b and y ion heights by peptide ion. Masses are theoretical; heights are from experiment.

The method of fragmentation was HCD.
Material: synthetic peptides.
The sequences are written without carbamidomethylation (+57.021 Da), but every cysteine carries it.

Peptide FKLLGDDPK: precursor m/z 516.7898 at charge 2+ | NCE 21
244.166|100[y2] 276.171|17[b2] 359.193|2[y3] 389.255|4[b3]
443.256|3[y8^2+] 502.339|4[b4] 531.241|7[y5] 644.325|9[y6]
674.387|3[b6] 757.409|29[y7] 789.414|93[b7]

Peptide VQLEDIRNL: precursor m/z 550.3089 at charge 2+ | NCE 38
228.134|43[b2] 246.145|3[y2] 341.218|2[b3] 402.246|24[y3]
515.330|100[y4] 630.357|22[y5] 759.400|46[y6] 854.473|2[b7]
872.484|75[y7] 1000.542|6[y8]

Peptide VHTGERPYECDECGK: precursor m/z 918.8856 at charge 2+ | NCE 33
147.113|12[y1] 204.134|37[y2] 237.135|100[b2] 338.182|23[b3]
364.165|63[y3] 493.208|40[y4] 524.246|7[b5] 608.234|12[y5]
672.786|10[b11^2+] 680.347|21[b6] 737.307|12[b12^2+] 750.298|5[y12^2+]
768.265|22[y6] 800.822|43[y13^2+] 817.322|13[b13^2+] 845.833|12[b14^2+]
869.351|40[y14^2+] 897.308|5[y7] 940.464|8[b8] 1069.506|19[b9]
1157.424|17[y9] 1229.537|4[b10] 1313.525|7[y10] 1344.564|42[b11]
1473.606|26[b12] 1499.589|14[y12] 1600.637|30[y13] 1633.637|4[b13]
1690.658|6[b14]

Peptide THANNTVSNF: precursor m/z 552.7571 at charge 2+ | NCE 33
166.086|63[y1] 239.114|45[b2] 280.129|29[y2] 310.151|30[b3]
320.146|30[b6^2+] 367.161|16[y3] 413.196|7[b8^2+] 424.194|22[b4]
538.237|47[b5] 639.284|100[b6] 738.353|46[b7] 825.385|18[b8]
939.428|12[b9]

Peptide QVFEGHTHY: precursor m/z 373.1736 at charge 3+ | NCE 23
182.081|12[y1] 228.134|2[b2] 279.127|4[y4^2+] 307.638|21[y5^2+]
319.140|3[y2] 372.159|23[y6^2+] 420.188|6[y3] 445.693|100[y7^2+]
468.720|3[b8^2+] 495.227|6[y8^2+] 557.247|2[y4] 614.268|14[y5]
743.311|5[y6]

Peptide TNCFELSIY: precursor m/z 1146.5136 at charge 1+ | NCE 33
182.081|2[y1] 216.098|43[b2] 295.165|5[y2] 376.129|100[b3]
523.197|28[b4] 652.240|31[b5] 765.324|9[b6] 852.356|5[b7]

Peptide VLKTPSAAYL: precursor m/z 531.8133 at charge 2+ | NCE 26
132.102|23[y1] 213.160|25[b2] 295.165|94[y2] 341.255|4[b3]
366.202|4[y3] 384.734|21[b8^2+] 442.302|8[b4] 466.266|10[b9^2+]
621.324|10[y6] 697.424|14[b7] 722.372|7[y7] 768.461|100[b8]
850.467|57[y8] 931.525|21[b9] 963.551|16[y9]

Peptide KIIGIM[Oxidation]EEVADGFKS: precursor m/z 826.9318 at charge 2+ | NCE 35
106.050|5[y1] 234.145|100[y2] 242.186|32[b2] 355.270|42[b3]
381.213|16[y3] 412.292|11[b4] 438.235|53[y4] 525.376|32[b5]
553.262|26[y5] 624.299|42[y6] 706.342|16[y13^2+] 723.367|21[y7]
852.410|16[y8] 930.496|21[b8] 981.452|21[y9] 1029.565|11[b9]
1100.602|5[b10] 1128.488|16[y10] 1215.629|11[b11] 1272.650|11[b12]
1298.593|21[y12] 1411.677|16[y13] 1419.719|5[b13]

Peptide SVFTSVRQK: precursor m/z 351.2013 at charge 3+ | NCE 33
147.113|25[y1] 187.108|22[b2] 275.171|3[y2] 309.190|9[y5^2+]
359.714|13[y6^2+] 431.272|11[y3] 433.248|5[y7^2+] 530.341|17[y4]
617.373|100[y5] 718.421|69[y6] 865.489|3[y7]

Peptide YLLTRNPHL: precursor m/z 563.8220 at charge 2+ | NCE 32
132.102|20[y1] 269.161|8[y2] 277.155|20[b2] 366.214|6[y3]
369.206|23[y6^2+] 381.219|7[b6^2+] 425.748|26[y7^2+] 482.290|11[y8^2+]
498.275|7[b8^2+] 636.358|3[y5] 647.388|4[b5] 737.405|86[y6]
761.430|32[b6] 850.489|100[y7] 963.573|9[y8]